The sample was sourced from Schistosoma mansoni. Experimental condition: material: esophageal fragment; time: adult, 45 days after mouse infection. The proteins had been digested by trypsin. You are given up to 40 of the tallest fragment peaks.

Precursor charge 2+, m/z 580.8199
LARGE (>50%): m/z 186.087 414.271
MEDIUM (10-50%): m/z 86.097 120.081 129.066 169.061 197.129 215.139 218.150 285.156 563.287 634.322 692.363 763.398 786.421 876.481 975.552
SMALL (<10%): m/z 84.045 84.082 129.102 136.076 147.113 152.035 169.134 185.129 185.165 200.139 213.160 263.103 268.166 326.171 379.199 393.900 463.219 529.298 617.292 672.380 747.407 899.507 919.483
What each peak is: [(147.113, "y1"), (218.150, "y2"), (414.271, "y4"), (529.298, "y5"), (692.363, "y6"), (763.398, "y7"), (876.481, "y8"), (975.552, "y9"), (186.087, "b2"), (285.156, "b3"), (129.102, "y1-18"), (200.139, "y2-18"), (169.061, "b2-17"), (169.134, "int(PV-28)"), (185.129, "int(LA)"), (185.165, "int(VL-28)"), (197.129, "int(PV)"), (213.160, "int(VL)"), (268.166, "int(PVA)"), (463.219, "int(LAYD)"), (84.045, "imm. Q-17"), (84.082, "imm. K-17"), (86.097, "imm. L/I"), (136.076, "imm. Y")]
Best hit: GQVLAYDPVAK
Confidence: 99%
PTMs: none
Elemental formula: C53H85N13O16
Calculated mass: 1159.6237 Da
Cleavages seen: 8 of 10
Residues whose order the peaks leave open: G1-Q2, P8-V9
Probably co-isolated: EITALAPSTMK/2 at m/z 581.31, with y3 379.199, y5 563.287, y6 634.322, y7 747.407